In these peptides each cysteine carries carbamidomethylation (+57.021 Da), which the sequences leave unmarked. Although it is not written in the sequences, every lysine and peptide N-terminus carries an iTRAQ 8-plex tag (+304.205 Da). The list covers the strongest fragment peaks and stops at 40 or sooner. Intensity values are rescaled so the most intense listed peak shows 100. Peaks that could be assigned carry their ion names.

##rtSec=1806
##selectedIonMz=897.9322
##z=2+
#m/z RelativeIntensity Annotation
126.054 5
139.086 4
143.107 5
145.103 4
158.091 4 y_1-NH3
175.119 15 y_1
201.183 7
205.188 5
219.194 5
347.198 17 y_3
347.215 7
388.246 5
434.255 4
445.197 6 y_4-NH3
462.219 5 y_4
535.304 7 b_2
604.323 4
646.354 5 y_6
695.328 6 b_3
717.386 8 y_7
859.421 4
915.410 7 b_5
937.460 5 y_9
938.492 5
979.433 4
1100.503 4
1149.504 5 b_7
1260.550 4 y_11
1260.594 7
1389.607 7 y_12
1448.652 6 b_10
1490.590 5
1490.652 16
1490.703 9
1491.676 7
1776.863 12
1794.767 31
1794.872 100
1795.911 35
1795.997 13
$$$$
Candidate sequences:
1. TECYGYALADATR (0.99)
Modifications: only the fixed ones
Molecular formula: C70[13C]7H119N20[15N]O26S
Theoretical neutral mass: 1793.8561 Da
Share of listed intensity explained: 25%
Source protein: Serine/threonine-protein phosphatase (PPP5C, A0ABI8A694)
Protein positions: 149-161
Taxon: Felis catus
Observed mass: 1793.850 Da
Order taken from the database: L8-A9, A11-T12

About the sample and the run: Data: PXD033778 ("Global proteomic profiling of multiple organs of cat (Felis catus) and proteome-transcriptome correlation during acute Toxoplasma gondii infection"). The sample was prepared from Felis catus. The sample: time: 7 days post-infection. Proteins were digested with trypsin. Spectrometer: TripleTOF 5600.